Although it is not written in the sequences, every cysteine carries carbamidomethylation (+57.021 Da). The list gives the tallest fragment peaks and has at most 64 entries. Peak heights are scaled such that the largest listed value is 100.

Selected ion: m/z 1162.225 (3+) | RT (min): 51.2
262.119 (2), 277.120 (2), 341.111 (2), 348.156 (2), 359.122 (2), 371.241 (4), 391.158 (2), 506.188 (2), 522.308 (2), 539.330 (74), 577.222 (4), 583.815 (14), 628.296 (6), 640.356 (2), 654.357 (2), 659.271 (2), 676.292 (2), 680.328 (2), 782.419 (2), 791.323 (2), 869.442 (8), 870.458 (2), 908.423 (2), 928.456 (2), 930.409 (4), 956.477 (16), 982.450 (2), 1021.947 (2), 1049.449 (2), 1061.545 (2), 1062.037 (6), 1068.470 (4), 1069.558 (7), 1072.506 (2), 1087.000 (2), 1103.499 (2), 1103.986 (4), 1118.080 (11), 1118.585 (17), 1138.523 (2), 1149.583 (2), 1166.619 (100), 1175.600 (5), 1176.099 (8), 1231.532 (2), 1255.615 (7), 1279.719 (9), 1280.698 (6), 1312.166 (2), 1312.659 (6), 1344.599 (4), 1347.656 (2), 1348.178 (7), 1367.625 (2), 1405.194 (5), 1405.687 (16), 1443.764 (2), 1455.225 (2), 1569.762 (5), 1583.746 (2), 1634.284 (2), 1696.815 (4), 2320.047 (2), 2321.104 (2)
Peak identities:
y3 +PVR 371.241
y5 +PA 539.330
y6 +D 654.357
y7 +Q 782.419
y8 +S 869.442
y9 +S 956.477
y10 +L 1069.558
y11 +P 1166.619
y11(2+) 583.815
y12 +L 1279.719
y12(2+) 640.356
y18(2+) 1061.545
y19(2+) +L 1118.080
y20(2+) +N[Deamidated] 1175.600
y21(2+) +C 1255.615
y22(2+) +L 1312.166
y23(2+) +A 1347.656
y24(2+) +D 1405.194
b3 +AFE 348.156
b5 +ND 577.222
b6 +V 676.292
b7 +D 791.323
b17(2+) 1021.947
b18(2+) +Y 1103.499
y5-17 522.308
y11-17 1149.583
b6-17 659.271
internal FN 262.119
internal FE 277.120
internal END-18 341.111
internal END 359.122
internal FEND 506.188
internal PLSSQD 628.296
y19(2+) 13C 1118.585
y20(2+) 13C 1176.099
y22(2+) 13C 1312.659
Rank 1: AFENDVDALCN[Deamidated]LRDFFNYLPLSSQDPAPVR (prob. 0.75); or AFENDVDALCNLRDFFN[Deamidated]YLPLSSQDPAPVR (prob. 0.20)
Protein: Propionyl-CoA carboxylase beta chain, mitochondrial (PCCB, P05166) | Observed mass: 3483.653 Da

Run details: The biological source of the sample is Homo sapiens. Digestion: trypsin. Precursors were fragmented using HCD; instrument: Q Exactive.